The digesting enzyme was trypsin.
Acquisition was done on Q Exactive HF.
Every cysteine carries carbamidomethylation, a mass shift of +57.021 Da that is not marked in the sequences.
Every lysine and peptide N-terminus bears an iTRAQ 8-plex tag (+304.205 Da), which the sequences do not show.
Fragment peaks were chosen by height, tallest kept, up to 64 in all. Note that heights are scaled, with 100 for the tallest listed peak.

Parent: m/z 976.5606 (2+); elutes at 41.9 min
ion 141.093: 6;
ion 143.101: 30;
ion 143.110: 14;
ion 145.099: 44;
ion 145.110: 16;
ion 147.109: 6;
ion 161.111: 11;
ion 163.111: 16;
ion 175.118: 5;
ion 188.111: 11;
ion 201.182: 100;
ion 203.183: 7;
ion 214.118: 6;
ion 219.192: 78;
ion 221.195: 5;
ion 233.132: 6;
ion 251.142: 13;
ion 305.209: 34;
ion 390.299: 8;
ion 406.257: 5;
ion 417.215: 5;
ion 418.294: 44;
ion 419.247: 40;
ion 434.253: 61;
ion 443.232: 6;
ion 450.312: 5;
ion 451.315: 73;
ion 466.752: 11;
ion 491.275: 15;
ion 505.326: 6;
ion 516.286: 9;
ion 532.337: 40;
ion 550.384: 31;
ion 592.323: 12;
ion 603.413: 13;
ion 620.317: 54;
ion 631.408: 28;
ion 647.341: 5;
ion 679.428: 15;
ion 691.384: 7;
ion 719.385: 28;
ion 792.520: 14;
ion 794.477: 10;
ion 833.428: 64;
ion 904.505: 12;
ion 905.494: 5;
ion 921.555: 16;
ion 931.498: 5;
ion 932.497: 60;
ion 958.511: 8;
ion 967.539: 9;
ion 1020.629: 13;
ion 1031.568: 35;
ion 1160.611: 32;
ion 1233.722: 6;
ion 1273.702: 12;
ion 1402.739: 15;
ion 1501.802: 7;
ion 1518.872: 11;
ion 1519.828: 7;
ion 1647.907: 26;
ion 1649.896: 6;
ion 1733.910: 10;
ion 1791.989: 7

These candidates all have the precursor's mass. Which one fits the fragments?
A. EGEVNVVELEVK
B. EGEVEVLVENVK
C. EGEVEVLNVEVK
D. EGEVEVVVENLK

(A)
b and y ions matched to peaks: 19 for A, 10 for B, 12 for C and 8 for D.

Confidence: 0.99
Annotated peaks: 214.118 internal VN, 305.209 cleaved tag, 406.257 a1+, 434.253 b1+, 451.315 y1+, 491.275 b2+, 550.384 y2+, 592.323 a3+, 620.317 b3+, 679.428 y3+, 719.385 b4+, 792.520 y4+, 833.428 b5+, 904.505 a6+, 921.555 y5+, 932.497 b6+, 967.539 precursor-H2O++, 1020.629 y6+, 1031.568 b7+, 1160.611 b8+, 1233.722 y8+, 1273.702 b9+, 1402.739 b10+, 1501.802 b11+, 1518.872 y11+